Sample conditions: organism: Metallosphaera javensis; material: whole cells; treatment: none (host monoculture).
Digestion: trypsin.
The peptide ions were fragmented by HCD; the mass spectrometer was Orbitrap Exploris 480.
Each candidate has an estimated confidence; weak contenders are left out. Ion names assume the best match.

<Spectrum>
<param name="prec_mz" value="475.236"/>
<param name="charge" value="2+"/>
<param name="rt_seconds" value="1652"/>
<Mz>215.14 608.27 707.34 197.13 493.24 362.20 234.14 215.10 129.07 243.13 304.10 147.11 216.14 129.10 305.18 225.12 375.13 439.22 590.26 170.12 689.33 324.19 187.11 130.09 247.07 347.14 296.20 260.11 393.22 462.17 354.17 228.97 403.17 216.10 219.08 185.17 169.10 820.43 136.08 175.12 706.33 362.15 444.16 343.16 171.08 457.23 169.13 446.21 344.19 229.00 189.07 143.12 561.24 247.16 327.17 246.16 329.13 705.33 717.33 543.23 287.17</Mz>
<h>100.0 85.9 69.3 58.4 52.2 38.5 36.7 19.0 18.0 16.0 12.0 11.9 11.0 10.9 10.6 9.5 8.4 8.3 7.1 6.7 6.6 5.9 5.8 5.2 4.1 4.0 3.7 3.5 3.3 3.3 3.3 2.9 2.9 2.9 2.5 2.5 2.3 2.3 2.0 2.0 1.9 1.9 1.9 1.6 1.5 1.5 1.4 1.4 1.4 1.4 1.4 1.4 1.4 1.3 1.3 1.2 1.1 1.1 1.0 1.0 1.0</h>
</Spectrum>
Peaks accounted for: internal GA = 129.07, y1-18 = 129.10, y1-17 = 130.09, y1 = 147.11, internal VD-28 = 187.11, internal MG = 189.07, internal VD = 215.10, a2 = 215.14, internal GAS = 216.10, internal DM-28 = 219.08, b2-18 = 225.12, y2 = 234.14, b2 = 243.13, internal DM = 247.07, internal MGA = 260.11, y3-18 = 287.17, internal DMG = 304.10, y3 = 305.18, b3-18 = 324.19, y4-18 = 344.19, internal MGAS = 347.14, y7^2 = 354.17, y4 = 362.20, internal DMGA = 375.13, internal VDMG = 403.17, b4-18 = 439.22, b4 = 457.23, y5 = 493.24, y6-18 = 590.26, y6 = 608.27, y7-18 = 689.33, y7 = 707.34, y8 = 820.43
Proposed peptides:
  EIVDMGASK (firm, 99%)
Bond coverage: 8 of 8 | Measured neutral mass: 948.457 Da | Order not shown by the fragments: none